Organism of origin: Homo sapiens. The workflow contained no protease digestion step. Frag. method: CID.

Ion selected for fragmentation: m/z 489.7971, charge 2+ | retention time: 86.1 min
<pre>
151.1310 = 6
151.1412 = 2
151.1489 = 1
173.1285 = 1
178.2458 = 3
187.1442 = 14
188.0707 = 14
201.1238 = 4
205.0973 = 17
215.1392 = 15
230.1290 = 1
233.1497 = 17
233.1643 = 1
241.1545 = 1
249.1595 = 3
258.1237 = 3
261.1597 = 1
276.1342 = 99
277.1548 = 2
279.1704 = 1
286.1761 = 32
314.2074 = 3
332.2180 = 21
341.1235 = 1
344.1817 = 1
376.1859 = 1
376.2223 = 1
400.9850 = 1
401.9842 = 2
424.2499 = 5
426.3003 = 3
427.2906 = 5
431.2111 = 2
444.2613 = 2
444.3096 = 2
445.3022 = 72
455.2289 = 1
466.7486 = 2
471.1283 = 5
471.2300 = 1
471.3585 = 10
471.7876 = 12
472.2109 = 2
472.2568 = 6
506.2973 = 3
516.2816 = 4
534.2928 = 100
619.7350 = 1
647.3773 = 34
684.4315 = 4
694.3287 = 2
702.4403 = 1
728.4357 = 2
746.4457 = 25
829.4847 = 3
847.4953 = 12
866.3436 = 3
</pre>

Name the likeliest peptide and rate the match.
YLSGIIVTL (confident)

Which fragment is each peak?
b5	534.2928
y4	445.3022
b6	647.3773
b7	746.4457
y3	332.2180
y2	233.1497
y2-H2O	215.1392
b8	847.4953
y4-H2O	427.2906
internal LS	201.1238
b5-H2O	516.2816
y7-H2O	684.4315
a5	506.2973
b8-H2O	829.4847
y3-H2O	314.2074
a2	249.1595
b2	277.1548
b7-H2O	728.4357
y7	702.4403
internal LS-CO	173.1285

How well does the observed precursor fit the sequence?
Since the calculated m/z is 489.7971, the error works out to -0.1 ppm.

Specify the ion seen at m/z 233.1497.
The annotation at m/z 233.1497 is y2, which stands for the last 2 residues (TL), charge 1+.